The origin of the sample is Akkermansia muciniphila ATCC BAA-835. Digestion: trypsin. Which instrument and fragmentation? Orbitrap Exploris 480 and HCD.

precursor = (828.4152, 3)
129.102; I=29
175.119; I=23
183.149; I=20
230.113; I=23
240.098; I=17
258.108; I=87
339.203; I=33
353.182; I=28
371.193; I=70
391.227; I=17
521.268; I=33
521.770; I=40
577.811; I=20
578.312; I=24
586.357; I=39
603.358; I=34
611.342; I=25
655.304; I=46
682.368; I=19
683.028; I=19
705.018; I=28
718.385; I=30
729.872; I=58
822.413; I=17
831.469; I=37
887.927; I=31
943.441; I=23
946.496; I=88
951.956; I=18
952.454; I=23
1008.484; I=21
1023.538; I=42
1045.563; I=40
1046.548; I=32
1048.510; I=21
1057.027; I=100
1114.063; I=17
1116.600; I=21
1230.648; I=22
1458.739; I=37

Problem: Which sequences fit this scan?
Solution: QELPLQSNDPMNAVDLDTAQKR
Estimated probability: 99%

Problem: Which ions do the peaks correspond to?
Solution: 175.119 y1+ | 230.113 a2+ | 240.098 b2-H2O+ | 258.108 b2+ | 339.203 internal PLQ | 353.182 b3-H2O+ | 371.193 b3+ | 603.358 y5+ | 655.304 internal PLQSND | 705.018 y19+++ | 718.385 y6+ | 729.872 y13++ | 822.413 precursor-H2O+++ | 831.469 y7+ | 887.927 y16++ | 943.441 y17-NH3++ | 946.496 y8+ | 951.956 y17++ | 952.454 y17++ M+1 | 1045.563 y9+ | 1048.510 y19-NH3++ | 1057.027 y19++ | 1116.600 y10+ | 1230.648 y11+ | 1458.739 y13+